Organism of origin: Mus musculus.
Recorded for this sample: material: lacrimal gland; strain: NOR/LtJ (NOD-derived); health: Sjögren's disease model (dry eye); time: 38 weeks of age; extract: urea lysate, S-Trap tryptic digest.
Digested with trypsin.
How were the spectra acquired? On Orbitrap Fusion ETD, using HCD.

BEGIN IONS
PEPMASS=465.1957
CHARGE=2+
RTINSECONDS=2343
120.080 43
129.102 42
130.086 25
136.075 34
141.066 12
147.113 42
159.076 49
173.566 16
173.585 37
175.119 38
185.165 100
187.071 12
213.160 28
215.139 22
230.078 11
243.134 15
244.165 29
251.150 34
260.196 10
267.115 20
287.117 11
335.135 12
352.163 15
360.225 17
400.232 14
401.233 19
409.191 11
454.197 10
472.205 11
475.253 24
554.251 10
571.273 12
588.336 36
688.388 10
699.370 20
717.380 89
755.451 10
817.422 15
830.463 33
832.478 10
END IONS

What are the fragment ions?
  147.113 y1 +K
  260.196 y2 +I
  409.191 y3 +C(+45.99)
  187.071 b2 +DA
  129.102 y1-H2O
  130.086 y1-NH3
  159.076 a2
  136.075 imm(Y)

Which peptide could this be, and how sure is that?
{"DANGYC(+45.99)IK": 0.99}